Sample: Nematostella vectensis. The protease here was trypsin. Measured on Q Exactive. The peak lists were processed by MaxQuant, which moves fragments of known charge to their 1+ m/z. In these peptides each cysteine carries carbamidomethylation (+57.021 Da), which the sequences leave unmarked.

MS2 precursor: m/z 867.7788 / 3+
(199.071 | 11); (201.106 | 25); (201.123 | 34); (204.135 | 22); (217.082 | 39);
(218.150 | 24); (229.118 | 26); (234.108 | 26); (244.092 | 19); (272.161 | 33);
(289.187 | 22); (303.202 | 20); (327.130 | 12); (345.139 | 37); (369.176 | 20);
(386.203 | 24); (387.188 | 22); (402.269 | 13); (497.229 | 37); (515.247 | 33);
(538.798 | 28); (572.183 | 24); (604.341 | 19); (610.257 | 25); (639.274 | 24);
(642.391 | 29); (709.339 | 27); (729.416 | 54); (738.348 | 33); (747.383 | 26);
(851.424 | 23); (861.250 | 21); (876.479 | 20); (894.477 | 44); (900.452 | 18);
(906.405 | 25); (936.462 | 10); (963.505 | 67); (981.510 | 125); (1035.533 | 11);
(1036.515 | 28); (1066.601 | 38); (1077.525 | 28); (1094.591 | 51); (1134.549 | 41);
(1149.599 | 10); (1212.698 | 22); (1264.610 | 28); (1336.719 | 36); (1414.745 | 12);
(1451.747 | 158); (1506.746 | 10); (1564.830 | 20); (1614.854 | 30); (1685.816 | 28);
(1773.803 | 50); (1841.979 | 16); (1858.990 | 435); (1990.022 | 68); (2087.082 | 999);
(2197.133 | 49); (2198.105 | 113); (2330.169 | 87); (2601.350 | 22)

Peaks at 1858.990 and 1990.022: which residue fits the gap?
Spacing 131.032 -> methionine (M), residue mass 131.040.

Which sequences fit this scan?
* GLTDQPMPFSLSDRPLVSEELAAK (confidence 99%)

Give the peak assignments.
int(TD-H2O) 199.071
y2-NH3 201.123
int(TD) 217.082
y2 218.150
int(DQ) 244.092
b3 272.161
y3 289.187
int(TDQ-H2O) 327.130
int(TDQ) 345.139
b4-H2O 369.176
b4 387.188
y4 402.269
b5-H2O 497.229
b5 515.247
y7 747.383
y19-NH3²⁺ 1035.533
y11 1212.698
y13 1414.745
y15 1614.854
y17-NH3 1841.979
y17 1858.990
y18 1990.022
y19 2087.082
y20-H2O 2197.133
y20-NH3 2198.105
y21 2330.169

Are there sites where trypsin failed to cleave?
No.

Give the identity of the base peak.
m/z 2087.082 is assigned as y19, that is, the last 19 residues (PMPFSLSDRPLVSEELAAK), charge 1+.